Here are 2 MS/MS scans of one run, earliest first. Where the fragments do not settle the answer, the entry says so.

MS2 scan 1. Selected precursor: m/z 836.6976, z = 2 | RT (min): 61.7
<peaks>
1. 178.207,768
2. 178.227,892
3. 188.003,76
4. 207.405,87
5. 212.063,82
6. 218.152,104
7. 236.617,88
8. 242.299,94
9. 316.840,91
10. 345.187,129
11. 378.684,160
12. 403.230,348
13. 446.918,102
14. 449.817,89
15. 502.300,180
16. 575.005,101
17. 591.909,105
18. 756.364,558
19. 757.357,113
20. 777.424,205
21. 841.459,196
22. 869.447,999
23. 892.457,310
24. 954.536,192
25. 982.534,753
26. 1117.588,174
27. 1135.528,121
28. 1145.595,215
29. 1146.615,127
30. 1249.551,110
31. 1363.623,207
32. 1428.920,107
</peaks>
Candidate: no confident match
Several fragments fit a peptide of similar m/z: TSRPENAIIYNNNEDFQVGQAK, charge 3, m/z 836.74; its peaks: y2 218.15, b3 345.19, y4 403.23, y5 502.30, b7 756.36, y7 777.42, b8 869.45, y8 892.46, b9 982.53, b10 1145.60, y12 1363.62

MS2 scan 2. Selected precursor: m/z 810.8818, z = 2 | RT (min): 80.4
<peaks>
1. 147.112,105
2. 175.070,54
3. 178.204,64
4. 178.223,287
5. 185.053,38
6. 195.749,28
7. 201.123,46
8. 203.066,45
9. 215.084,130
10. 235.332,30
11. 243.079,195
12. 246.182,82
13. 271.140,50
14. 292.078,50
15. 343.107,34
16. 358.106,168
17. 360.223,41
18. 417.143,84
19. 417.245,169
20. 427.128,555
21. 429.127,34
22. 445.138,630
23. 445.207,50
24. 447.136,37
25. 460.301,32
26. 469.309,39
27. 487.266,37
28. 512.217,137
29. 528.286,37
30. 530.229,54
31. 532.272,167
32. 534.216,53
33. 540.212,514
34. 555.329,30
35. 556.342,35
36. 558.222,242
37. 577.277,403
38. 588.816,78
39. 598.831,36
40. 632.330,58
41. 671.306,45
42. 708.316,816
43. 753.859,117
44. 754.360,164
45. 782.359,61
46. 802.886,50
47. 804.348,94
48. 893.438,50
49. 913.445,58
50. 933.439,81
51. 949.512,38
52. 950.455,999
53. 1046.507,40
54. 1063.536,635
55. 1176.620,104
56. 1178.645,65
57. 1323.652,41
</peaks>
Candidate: none found

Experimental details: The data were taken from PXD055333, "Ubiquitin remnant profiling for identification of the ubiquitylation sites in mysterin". Species of origin: Homo sapiens. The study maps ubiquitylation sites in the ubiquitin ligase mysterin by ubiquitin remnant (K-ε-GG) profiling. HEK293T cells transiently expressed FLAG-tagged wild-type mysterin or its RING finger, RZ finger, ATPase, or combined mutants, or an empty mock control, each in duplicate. Recorded for this sample: strain: HEK293T; material: cells; genotype: mysterin RZ finger mutant (H4509A) overexpression; extract: K-ε-GG ubiquitin remnant peptide enrichment. Enzymatic digestion was performed using trypsin. The peptide ions were fragmented by HCD; the mass spectrometer was Orbitrap Fusion Lumos.